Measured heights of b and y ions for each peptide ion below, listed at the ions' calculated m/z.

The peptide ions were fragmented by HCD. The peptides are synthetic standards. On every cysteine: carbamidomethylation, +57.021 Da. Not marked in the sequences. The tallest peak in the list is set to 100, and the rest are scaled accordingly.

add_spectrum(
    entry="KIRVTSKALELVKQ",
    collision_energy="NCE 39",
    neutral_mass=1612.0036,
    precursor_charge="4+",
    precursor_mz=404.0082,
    masses=[147.0764, 242.1863, 275.1714, 343.2214, 374.2398, 398.2874, 407.2689, 442.7874, 499.3295, 563.8508, 608.3690, 616.3665, 685.4355, 729.4505, 813.5305, 884.5676],
    heights=[90, 2, 100, 11, 26, 5, 16, 19, 6, 4, 3, 6, 74, 3, 10, 6],
    ion=["y1", "b2", "y2", "b6^2", "y3", "b3", "b7^2", "b8^2", "b9^2", "b10^2", "y11^2", "y5", "b6", "y6", "b7", "b8"]
)

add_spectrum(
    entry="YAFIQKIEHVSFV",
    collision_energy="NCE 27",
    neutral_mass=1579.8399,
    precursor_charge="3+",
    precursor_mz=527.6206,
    masses=[118.0863, 235.1077, 265.1547, 352.1867, 376.2105, 382.1761, 451.2551, 479.7715, 495.2602, 543.8007, 565.8033, 588.3140, 600.3428, 615.3375, 623.3188, 658.8535, 673.8770, 709.3956, 717.3566, 732.3877, 830.4407, 958.5356, 993.5404, 1086.5942, 1130.5994],
    heights=[30, 68, 26, 6, 1, 15, 2, 2, 5, 7, 19, 6, 20, 24, 2, 28, 100, 60, 4, 11, 7, 7, 2, 4, 2],
    ion=["y1", "b2", "y2", "y3", "b6^2", "b3", "y4", "y8^2", "b4", "y9^2", "b9^2", "y5", "y10^2", "b10^2", "b5", "b11^2", "y11^2", "y12^2", "y6", "b12^2", "y7", "y8", "b8", "y9", "b9"]
)

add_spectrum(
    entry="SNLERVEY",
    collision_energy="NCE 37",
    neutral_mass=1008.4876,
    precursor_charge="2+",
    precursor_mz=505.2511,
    masses=[182.0812, 202.0822, 315.1663, 410.1922, 444.2089, 566.2933, 600.3100, 695.3359, 699.3784, 808.4199, 828.4210, 922.4629],
    heights=[52, 80, 4, 1, 2, 45, 24, 80, 6, 100, 13, 7],
    ion=["y1", "b2", "b3", "y3", "b4", "y4", "b5", "y5", "b6", "y6", "b7", "y7"]
)

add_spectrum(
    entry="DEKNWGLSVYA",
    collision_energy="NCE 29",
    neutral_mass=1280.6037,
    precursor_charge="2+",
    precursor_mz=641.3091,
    masses=[245.0768, 253.1183, 337.1506, 352.1867, 365.6614, 373.1718, 422.2034, 439.2187, 465.7194, 487.2147, 515.2536, 596.7853, 609.3243, 673.2940, 730.3155, 795.4036, 843.3995, 909.4465, 930.4316, 1029.5000, 1037.5415, 1192.5634],
    heights=[5, 100, 1, 3, 2, 2, 3, 3, 7, 5, 1, 1, 1, 6, 5, 1, 12, 1, 12, 23, 3, 1],
    ion=["b2", "y2", "b5^2", "y3", "b6^2", "b3", "b7^2", "y4", "b8^2", "b4", "b9^2", "b10^2", "y6", "b5", "b6", "y7", "b7", "y8", "b8", "b9", "y9", "b10"]
)

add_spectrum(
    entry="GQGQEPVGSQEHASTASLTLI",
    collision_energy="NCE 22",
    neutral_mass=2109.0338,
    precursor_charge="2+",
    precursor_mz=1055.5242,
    masses=[186.0873, 245.1860, 346.2336, 371.1674, 459.3177, 500.2100, 546.3497, 696.3311, 782.8530, 826.3690, 870.4442, 882.9110, 933.4348, 962.9842, 968.4432, 989.9769, 1013.5626, 1234.5447, 1305.5818, 1392.6139, 1414.7173, 1564.6986, 1610.8384, 1739.8810, 1764.8147],
    heights=[7, 10, 11, 17, 8, 41, 12, 32, 10, 15, 9, 46, 91, 14, 10, 100, 10, 8, 10, 8, 24, 16, 56, 7, 7],
    ion=["b2", "y2", "y3", "b4", "y4", "b5", "y5", "b7", "b16^2", "b17^2", "y17^2", "b18^2", "b19^2", "y19^2", "b10", "b20^2", "y10", "b12", "b13", "b14", "y14", "b16", "y16", "y17", "b18"]
)

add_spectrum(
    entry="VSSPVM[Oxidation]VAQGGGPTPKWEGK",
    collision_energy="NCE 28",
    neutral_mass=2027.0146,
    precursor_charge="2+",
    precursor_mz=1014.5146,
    masses=[204.1343, 333.1768, 519.2562, 617.2963, 716.3647, 744.4039, 779.8878, 787.4019, 877.9484, 912.9511, 915.4604, 921.4644, 964.9803, 999.5258, 1113.5687, 1241.6273, 1284.6252, 1312.6644],
    heights=[13, 7, 26, 7, 9, 51, 21, 7, 100, 20, 8, 49, 9, 9, 52, 21, 11, 48],
    ion=["y2", "y3", "y4", "b6", "b7", "y6", "y15^2", "b8", "y17^2", "b18^2", "b9", "y18^2", "y19^2", "y9", "y11", "y12", "b14", "y13"]
)

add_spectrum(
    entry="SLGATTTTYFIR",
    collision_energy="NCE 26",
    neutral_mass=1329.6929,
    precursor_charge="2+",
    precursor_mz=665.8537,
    masses=[175.1190, 201.1234, 258.1448, 288.2030, 329.1819, 430.2296, 435.2714, 451.2425, 501.7664, 531.2773, 537.2849, 565.7957, 598.3348, 622.3377, 632.3250, 699.3824, 733.3727, 800.4301, 901.4778, 1002.5255, 1073.5626, 1130.5841],
    heights=[9, 48, 59, 6, 24, 10, 11, 1, 5, 2, 1, 3, 14, 4, 1, 26, 1, 45, 62, 83, 15, 100],
    ion=["y1", "b2", "b3", "y2", "b4", "b5", "y3", "y7^2", "y8^2", "b6", "y9^2", "y10^2", "y4", "y11^2", "b7", "y5", "b8", "y6", "y7", "y8", "y9", "y10"]
)

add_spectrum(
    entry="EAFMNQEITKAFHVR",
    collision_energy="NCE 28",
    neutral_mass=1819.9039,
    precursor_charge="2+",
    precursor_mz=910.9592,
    masses=[175.1190, 201.0870, 274.1874, 348.1554, 411.2463, 558.3147, 593.2388, 629.3518, 671.8649, 721.2974, 737.3852, 757.4468, 810.9194, 846.4379, 850.3400, 858.4944, 971.5785, 1100.6211, 1228.6797, 1342.7227],
    heights=[67, 36, 24, 63, 60, 49, 28, 87, 66, 16, 52, 59, 88, 29, 24, 100, 79, 92, 50, 78],
    ion=["y1", "b2", "y2", "b3", "y3", "y4", "b5", "y5", "y11^2", "b6", "y12^2", "y6", "y13^2", "y14^2", "b7", "y7", "y8", "y9", "y10", "y11"]
)

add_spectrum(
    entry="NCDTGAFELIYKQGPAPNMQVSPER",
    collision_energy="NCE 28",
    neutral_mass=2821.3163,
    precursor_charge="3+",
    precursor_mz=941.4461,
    masses=[175.1190, 275.0808, 401.2143, 488.2463, 529.2584, 587.3148, 641.8141, 715.3734, 769.8908, 846.4138, 851.4225, 907.9645, 964.5065, 1029.0278, 1057.5095, 1102.5620, 1138.0806, 1166.5913, 1217.1152, 1225.5994, 1274.6287, 1282.6208, 1410.6794, 1538.7744],
    heights=[25, 53, 24, 24, 38, 16, 16, 26, 24, 16, 46, 33, 24, 26, 96, 37, 32, 59, 40, 54, 56, 100, 46, 20],
    ion=["y1", "b2", "y3", "y4", "y9^2", "y5", "y12^2", "y6", "y14^2", "y7", "y15^2", "y16^2", "y17^2", "y18^2", "y9", "y19^2", "y20^2", "y21^2", "y22^2", "y11", "y23^2", "y12", "y13", "y14"]
)